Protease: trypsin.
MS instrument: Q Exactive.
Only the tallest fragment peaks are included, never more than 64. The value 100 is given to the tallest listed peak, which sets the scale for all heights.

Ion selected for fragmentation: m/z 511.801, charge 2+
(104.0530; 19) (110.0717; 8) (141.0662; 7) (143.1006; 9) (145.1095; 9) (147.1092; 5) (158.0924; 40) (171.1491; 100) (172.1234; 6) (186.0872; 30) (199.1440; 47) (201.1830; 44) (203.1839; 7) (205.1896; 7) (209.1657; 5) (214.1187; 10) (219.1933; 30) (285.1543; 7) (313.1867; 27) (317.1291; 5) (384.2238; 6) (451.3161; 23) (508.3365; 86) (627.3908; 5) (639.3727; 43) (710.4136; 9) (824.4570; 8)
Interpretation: VVNAMGK[iTRAQ8plex]
ID confidence: very high, 99%
Theoretical neutral mass: 1021.5897 Da
Share of listed intensity explained: 76%
Cleavages seen: 5 of 6
Measured neutral mass: 1021.587 Da
Assignments: 104.0530 -> immonium M; 158.0924 -> NA-CO internal; 171.1491 -> a2+; 186.0872 -> NA internal; 199.1440 -> b2+; 214.1187 -> VN internal; 285.1543 -> VNA internal; 313.1867 -> b3+; 317.1291 -> NAM internal; 384.2238 -> b4+; 451.3161 -> y1+; 508.3365 -> y2+; 639.3727 -> y3+; 710.4136 -> y4+; 824.4570 -> y5+